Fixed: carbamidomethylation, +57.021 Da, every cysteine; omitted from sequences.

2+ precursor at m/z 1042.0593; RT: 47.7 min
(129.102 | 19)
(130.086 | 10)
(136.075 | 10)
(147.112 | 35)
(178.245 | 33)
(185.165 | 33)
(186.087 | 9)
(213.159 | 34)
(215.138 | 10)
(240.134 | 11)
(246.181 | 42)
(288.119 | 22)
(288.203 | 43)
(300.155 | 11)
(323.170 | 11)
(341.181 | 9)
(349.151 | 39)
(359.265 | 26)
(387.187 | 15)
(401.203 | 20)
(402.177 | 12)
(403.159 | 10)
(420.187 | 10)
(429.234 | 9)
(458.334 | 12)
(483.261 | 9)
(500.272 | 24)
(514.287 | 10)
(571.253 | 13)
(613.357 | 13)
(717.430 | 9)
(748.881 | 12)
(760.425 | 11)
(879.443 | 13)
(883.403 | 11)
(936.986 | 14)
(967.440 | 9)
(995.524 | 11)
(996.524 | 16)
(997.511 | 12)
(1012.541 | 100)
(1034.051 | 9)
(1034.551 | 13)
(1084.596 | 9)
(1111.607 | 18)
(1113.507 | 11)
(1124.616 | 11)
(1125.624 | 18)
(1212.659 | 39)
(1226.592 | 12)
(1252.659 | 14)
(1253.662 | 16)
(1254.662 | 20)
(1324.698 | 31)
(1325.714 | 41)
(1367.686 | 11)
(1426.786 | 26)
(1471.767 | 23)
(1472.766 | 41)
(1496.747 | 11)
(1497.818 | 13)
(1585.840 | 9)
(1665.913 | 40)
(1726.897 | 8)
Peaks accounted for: 129.102 -> y(1)-H2O; 130.086 -> y(1)-NH3; 136.075 -> immonium Y; 147.112 -> y(1); 185.165 -> a(2); 213.159 -> b(2); 246.181 -> y(2); 288.119 -> internal TDA; 300.155 -> internal DAL; 359.265 -> y(3); 401.203 -> internal LTDA; 429.234 -> b(4); 458.334 -> y(4); 500.272 -> b(5); 613.357 -> b(6); 717.430 -> y(6); 760.425 -> b(7); 995.524 -> y(8); 1252.659 -> y(10); 1253.662 -> y(10) iso1; 1254.662 -> y(10) iso2
Assignment: VLTDALFAEKYDQMVIVK
Match probability: 0.99
Could also be: nothing close
Modifications: none
Calculated mass: 2082.1071 Da
Mass error: -1.5 ppm
Share of listed intensity explained: 33%
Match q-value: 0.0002
Protein's organism: Prevotella intermedia
Observed mass: 2082.104 Da
Probably mixed in: QGYAPAATITVPAEAAAVDLR (2+), giving 186.087 -> b(2); 288.203 -> y(2); 349.151 -> b(3); 420.187 -> b(4); 1012.541 -> y(10); 1111.607 -> y(11); 1212.659 -> y(12); 1426.786 -> y(14); 1497.818 -> y(15); 1665.913 -> y(17)

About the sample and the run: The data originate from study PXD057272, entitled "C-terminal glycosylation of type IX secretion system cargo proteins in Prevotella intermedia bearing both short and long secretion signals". Organism of origin: Prevotella intermedia ATCC 25611 = DSM 20706. Sample details: strain: ATCC 25611; medium: brain-heart infusion and tryptic soy broth with hemin, vitamin K and cysteine; time: 24 h growth. Cleavage enzyme: trypsin. These are HCD spectra acquired on Orbitrap Fusion Lumos.